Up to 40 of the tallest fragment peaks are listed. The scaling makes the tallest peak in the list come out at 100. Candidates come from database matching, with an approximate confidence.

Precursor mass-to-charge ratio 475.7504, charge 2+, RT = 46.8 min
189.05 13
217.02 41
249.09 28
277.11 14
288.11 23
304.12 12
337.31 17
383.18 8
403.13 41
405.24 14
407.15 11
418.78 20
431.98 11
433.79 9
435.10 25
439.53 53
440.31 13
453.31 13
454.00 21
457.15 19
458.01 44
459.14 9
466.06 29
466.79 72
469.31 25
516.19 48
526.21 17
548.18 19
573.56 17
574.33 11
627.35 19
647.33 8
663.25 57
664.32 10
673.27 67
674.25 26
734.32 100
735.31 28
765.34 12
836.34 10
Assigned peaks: [(189.05, "a2"), (217.02, "b2"), (288.11, "b3"), (304.12, "y2"), (403.13, "y3"), (407.15, "a4"), (435.10, "b4"), (466.79, "parent-H2O(2+)"), (516.19, "y4"), (548.18, "b5"), (647.33, "b6"), (663.25, "y5"), (664.32, "y5+i"), (734.32, "y6"), (735.31, "y6+i")]
Putative peptide: SEAFIVER
P(correct): 99%
Alternatives: none
PTMs: none; Chemical formula: C42H67N11O14; Precursor mass error: -0.7 ppm; Share of listed intensity explained: 49%; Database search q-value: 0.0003; Protein: Glutamate racemase (murI, P63633); Position in protein: 64-71; Order not shown by the fragments: S1-E2, E7-R8

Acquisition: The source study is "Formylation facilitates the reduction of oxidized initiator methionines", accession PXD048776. Sample: Escherichia coli. The study asks how formylation or acetylation of initiator methionines affects their oxidation and their enzymatic reduction by methionine sulfoxide reductases. These two runs appear to be in vitro assays of a formylated MobB N-terminal substrate reduced by MsrA or by MsrB. Sample conditions: method: C18 nanoLC, Orbitrap Fusion Lumos, positive mode, DDA CID. Proteins were subjected to digestion with trypsin. Fragmented by CID. Low-resolution MS/MS; allow 0.5 m/z on fragment masses.